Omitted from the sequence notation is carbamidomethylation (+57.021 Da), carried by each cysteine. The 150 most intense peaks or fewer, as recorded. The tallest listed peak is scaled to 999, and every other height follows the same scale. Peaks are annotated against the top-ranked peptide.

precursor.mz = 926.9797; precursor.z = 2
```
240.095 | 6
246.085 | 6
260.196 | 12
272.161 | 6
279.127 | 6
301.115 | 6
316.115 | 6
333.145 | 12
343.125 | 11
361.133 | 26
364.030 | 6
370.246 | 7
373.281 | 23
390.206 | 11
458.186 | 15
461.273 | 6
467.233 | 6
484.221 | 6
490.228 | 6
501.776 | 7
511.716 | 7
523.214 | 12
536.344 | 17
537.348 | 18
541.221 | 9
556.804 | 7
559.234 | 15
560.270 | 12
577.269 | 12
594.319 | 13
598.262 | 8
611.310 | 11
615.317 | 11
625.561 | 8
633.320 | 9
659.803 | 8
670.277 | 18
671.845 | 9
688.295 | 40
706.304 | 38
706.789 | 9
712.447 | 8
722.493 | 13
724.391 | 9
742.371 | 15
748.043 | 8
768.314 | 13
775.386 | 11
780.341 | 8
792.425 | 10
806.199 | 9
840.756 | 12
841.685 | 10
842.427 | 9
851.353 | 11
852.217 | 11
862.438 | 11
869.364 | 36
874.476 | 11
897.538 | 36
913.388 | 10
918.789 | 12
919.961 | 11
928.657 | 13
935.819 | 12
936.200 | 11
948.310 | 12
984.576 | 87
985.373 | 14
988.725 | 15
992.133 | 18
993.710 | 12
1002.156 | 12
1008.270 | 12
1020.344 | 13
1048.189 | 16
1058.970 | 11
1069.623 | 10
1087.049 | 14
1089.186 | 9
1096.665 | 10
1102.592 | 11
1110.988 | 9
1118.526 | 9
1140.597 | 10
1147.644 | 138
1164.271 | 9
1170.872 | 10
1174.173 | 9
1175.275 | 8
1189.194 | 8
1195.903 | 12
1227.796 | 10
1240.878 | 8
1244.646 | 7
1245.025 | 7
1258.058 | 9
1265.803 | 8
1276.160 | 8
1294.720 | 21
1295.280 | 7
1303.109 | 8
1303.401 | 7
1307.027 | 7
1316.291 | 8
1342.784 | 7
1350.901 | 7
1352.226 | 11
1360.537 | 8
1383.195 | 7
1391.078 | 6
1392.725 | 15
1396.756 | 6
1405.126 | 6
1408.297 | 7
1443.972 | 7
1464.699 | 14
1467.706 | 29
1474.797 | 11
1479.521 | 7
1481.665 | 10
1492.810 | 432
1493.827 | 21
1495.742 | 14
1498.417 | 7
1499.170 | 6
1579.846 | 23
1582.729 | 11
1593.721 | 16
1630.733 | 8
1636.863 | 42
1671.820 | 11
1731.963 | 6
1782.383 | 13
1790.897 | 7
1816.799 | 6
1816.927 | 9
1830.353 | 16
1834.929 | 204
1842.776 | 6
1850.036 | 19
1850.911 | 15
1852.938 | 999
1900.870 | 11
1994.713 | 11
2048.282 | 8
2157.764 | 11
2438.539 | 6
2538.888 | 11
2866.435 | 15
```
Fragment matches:
y2 260.20
y3 373.28
y4 536.34
y6 897.54
y7 984.58
y8 1147.64
y9 1294.72
y11 1492.81
y12 1579.85
y13 1636.86
b4 361.13
b5 458.19
b6 559.23
b7 706.30
b8 869.36
b13 1593.72
y11-H2O 1474.80
b4-H2O 343.13
b6-H2O 541.22
b7-H2O 688.30
b8-H2O 851.35
prec 1852.94
Putative peptide: TDGSPTFYSFK[hydroxyisobutyryl]YLIK
Confidence: 0.90
Modifications: hydroxyisobutyrylation on K11 | Molecular formula: C89H129N17O26 | Precursor error: +8.3 ppm | Matched intensity: 58% | Bonds covered: 11 of 14 | Species: Mus musculus | Measured neutral mass: 1851.945 Da

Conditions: The sample was obtained from Mus musculus. Conditions of this sample: material: kidney. The digestion used trypsin. The mass spectrometer used for acquisition was timsTOF Pro. Fragment peaks have been charge-reduced to 1+ wherever their charge could be determined.